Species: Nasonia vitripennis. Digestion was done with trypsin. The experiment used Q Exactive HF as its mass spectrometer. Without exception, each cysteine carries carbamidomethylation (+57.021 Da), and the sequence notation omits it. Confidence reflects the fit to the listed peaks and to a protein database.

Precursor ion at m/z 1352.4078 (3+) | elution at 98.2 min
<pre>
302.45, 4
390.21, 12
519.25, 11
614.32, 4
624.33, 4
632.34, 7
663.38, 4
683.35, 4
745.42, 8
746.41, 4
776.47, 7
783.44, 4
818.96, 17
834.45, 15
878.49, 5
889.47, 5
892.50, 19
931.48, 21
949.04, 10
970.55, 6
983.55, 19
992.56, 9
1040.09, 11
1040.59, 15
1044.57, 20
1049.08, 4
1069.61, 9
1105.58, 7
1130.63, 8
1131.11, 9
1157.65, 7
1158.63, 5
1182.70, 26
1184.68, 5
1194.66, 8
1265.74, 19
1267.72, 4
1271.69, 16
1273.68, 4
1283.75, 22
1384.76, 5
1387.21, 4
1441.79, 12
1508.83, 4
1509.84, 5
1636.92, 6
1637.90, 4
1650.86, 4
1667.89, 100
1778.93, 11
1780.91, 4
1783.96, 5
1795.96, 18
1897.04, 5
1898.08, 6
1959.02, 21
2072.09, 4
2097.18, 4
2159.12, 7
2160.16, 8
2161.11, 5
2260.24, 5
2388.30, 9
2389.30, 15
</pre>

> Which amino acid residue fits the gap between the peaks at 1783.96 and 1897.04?
The two peaks differ by 113.08; this matches leucine or isoleucine (L/I), residue mass 113.08.

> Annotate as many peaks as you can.
ion	m/z
y4	390.21
y5	519.25
y6	632.34
y7	745.42
y9	931.48
y10	1044.57
y11	1157.65
y12	1271.69
y13	1384.76
y14	1441.79
y16	1667.89
y16^2	834.45
y17	1795.96
y18	1959.02
y19	2072.09
y20	2159.12
b6	663.38
b7	776.47
b9	970.55
b10	1069.61
b11	1182.70
b12	1283.75
b15^2	783.44
b16	1636.92
b16^2	818.96
b17	1783.96
b17^2	892.50
b18	1897.04
b18^2	949.04
b19^2	992.56
b20	2097.18
b20^2	1049.08
b21	2260.24
b21^2	1130.63
b22	2388.30
b22^2	1194.66
y6-H2O	614.32
y16-NH3	1650.86
y17-NH3	1778.93
y17-H2O^2	889.47
b12-H2O	1265.74
b14-NH3^2	746.41
b19-H2O^2	983.55
b20-H2O^2	1040.09
b20-NH3^2	1040.59
internal PEGLNI	624.33
b22+i	2389.30

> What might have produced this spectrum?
{"ILDAIHLGHVITPQGAFLSLYQPEGLNILGELIEGTGR": 0.99}

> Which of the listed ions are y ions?
y4, y5, y6, y7, y9, y10, y11, y12, y13, y14, y16, y17, y18, y19 and y20.

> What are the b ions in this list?
b6, b7, b9, b10, b11, b12, b15, b16, b17, b18, b19, b20, b21 and b22.

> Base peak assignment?
m/z 1667.89 is assigned as y16, that is, the last 16 residues (PEGLNILGELIEGTGR), charge 1+.